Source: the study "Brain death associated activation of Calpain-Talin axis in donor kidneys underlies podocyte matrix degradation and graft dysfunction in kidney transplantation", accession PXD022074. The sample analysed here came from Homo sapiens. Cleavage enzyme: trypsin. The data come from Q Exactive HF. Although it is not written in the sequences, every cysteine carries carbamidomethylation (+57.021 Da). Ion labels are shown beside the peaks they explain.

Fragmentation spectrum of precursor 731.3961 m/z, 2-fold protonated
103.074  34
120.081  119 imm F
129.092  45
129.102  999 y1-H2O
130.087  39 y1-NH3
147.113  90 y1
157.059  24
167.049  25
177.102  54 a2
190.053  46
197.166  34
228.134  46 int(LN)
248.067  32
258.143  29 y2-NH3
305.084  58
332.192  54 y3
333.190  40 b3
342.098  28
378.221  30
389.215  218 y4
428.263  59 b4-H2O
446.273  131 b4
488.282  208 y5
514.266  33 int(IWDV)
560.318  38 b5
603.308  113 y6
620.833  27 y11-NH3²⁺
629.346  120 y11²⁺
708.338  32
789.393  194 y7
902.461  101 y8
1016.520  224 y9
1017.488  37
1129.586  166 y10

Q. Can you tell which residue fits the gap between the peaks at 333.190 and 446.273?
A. The distance between the peaks is 113.083, which fits the residue mass of leucine or isoleucine (L/I), 113.084.

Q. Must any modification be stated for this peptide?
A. Negative.

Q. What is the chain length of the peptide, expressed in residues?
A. Residue count: 13.

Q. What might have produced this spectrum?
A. GFKLNIWDVGGQK
Confidence: very high, 99%

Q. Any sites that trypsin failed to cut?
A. Uncut after K3; total 1.